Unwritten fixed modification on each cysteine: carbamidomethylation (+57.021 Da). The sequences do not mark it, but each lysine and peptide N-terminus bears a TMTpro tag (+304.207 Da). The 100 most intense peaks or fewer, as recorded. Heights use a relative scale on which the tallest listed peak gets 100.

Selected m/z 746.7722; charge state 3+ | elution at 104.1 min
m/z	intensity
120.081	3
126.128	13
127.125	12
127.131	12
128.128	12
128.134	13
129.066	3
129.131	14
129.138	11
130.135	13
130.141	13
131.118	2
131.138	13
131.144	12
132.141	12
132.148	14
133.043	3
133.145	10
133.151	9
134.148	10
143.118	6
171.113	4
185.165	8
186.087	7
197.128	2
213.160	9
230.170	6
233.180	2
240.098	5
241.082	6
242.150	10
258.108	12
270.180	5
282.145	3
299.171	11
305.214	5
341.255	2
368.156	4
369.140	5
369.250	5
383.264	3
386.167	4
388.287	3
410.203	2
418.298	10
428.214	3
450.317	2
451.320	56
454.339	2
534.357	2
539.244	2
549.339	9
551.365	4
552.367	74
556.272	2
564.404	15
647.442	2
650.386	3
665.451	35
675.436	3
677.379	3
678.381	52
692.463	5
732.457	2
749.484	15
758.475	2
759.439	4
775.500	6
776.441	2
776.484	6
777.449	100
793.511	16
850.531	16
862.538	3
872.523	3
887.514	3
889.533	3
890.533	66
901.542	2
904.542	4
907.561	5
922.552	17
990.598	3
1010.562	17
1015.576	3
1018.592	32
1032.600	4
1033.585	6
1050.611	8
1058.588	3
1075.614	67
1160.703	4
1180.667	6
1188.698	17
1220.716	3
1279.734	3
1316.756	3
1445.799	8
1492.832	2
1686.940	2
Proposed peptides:
1. LMEVLQGLQEQLTK, 0.99
Formula: C87[13C]14H174N20[15N]4O29S
Calculated monoisotopic mass: 2237.2950 Da
Backbone bonds with an ion: 13 of 13
Protein match: Bridge-like lipid transfer protein family member 3A (Bltp3a, A0A8I5ZTR4)
Position in protein: 839-852
Species: Rattus norvegicus
Marked peaks:
126.128 reporter
127.125 reporter
127.131 reporter
128.128 reporter
128.134 reporter
129.131 reporter
129.138 reporter
130.135 reporter
130.141 reporter
131.138 reporter
131.144 reporter
132.141 reporter
132.148 reporter
133.145 reporter
133.151 reporter
134.148 reporter
143.118 internal GL-CO
171.113 internal GL
185.165 internal VL-CO
186.087 internal QG
213.160 internal VL
240.098 internal QE-H2O
242.150 internal LQ
258.108 internal QE
299.171 internal LQG
305.214 whole tag
368.156 internal QEQ-H2O
386.167 internal QEQ
418.298 b1
428.214 internal GLQE
451.320 y1
534.357 y2-H2O
549.339 b2
552.367 y2
647.442 y3-H2O
650.386 a3
665.451 y3
678.381 b3
759.439 b4-H2O
775.500 y4-H2O
776.484 y4-NH3
777.449 b4
793.511 y4
862.538 a5
872.523 b5-H2O
890.533 b5
904.542 y5-H2O
922.552 y5
990.598 a6
1018.592 b6
1032.600 y6-H2O
1033.585 y6-NH3
1050.611 y6
1058.588 b7-NH3
1075.614 b7
1160.703 a8
1188.698 b8
1220.716 y8
1316.756 b9
1445.799 b10
1686.940 b12

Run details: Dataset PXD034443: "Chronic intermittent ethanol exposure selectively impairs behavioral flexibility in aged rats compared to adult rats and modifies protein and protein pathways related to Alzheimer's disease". The sample derives from Rattus norvegicus. Sample details: material: hippocampus; time: young adult (8 weeks old at start); tmt mix: ethanol gavage and water gavage rats; fraction: 23. Enzyme used for proteolysis: trypsin. Run on Q Exactive HF.